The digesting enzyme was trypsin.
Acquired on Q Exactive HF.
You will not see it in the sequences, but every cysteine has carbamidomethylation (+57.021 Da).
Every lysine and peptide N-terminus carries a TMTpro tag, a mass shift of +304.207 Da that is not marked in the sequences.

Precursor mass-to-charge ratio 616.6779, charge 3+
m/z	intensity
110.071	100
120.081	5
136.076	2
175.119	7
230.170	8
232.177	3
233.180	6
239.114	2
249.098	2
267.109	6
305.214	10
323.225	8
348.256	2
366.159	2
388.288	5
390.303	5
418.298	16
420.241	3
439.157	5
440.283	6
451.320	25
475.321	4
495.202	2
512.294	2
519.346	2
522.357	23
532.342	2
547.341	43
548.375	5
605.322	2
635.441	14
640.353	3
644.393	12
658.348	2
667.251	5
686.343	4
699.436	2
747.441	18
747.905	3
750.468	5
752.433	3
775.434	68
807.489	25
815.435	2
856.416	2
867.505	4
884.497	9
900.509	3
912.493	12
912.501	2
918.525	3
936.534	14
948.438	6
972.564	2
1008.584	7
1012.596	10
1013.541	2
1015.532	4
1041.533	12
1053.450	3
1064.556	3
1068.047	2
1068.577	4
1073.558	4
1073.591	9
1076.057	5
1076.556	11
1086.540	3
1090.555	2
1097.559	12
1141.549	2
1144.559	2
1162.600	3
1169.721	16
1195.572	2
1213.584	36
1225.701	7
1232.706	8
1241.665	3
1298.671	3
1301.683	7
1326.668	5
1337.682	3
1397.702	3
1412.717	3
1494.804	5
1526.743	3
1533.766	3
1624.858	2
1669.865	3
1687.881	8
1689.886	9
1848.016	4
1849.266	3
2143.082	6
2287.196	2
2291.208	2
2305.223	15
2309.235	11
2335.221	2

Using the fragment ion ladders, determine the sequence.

With a charge of 3+, the precursor at m/z 616.6779 amounts to 1847.012 Da as a neutral molecule.

Start at 19.018 (water plus a proton) and follow the y series from the C-terminus:
y1 451.320: +432.302 = K(+304.21)
y2 522.357: +71.037 = A
y3 635.441: +113.084 = L/I
y4 750.468: +115.027 = D
y5 807.489: +57.021 = G
y6 936.534: +129.045 = E
y7 1073.591: +137.057 = H
y9 1301.683: +228.092 = a gap (could be D + L/I, or E + V, or M + P, or N + N, in either order)
Difference between MH+ and the last y ion: 546.34 = a gap (could be E + L/I, after taking off the terminal +304.21, in either order)

The b ions, taken from the N-terminus, build up from a proton (1.007):
b1 418.298: +417.291 = L/I with the terminal +304.21
b2 547.341: +129.043 = E
b3 644.393: +97.052 = P
b4 775.434: +131.041 = M
b5 912.493: +137.059 = H
b6 1041.533: +129.040 = E
b8 1213.584: +172.051 = a gap (could be D + G, in either order)
b9 1326.668: +113.084 = L/I
b10 1397.702: +71.034 = A
From the last b ion up to MH+ less water: 432.31 = K(+304.21)

Peptide matched to the spectrum: LEPMHEGDLAK, computed mass 1847.011 Da. Caveat: nothing in these steps tells L from I.

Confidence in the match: 99%
Fragment matches: Imm-H 110.071, b4 775.434, b2 547.341, b8 1213.584, y5 807.489, y1 451.320, y2 522.357, a4 747.441, b1 418.298, y3 635.441, y6 936.534, b3 644.393, b5 912.493, b6 1041.533, cleaved tag 305.214, a5 884.497, y7 1073.591, y9 1301.683, internal-HE 267.109, internal-HEGD 439.157, y4 750.468, internal-PMHEGD 667.251, b9 1326.668, a1 390.303, precursor 1848.016, a9 1298.671, y6-H2O 918.525, b10 1397.702, y10-H2O 1412.717, b8-H2O 1195.572, a6 1013.541, internal-HE-CO 239.114, a2 519.346, internal-HE-H2O 249.098, internal-EPMH 495.202, internal-PMH 366.159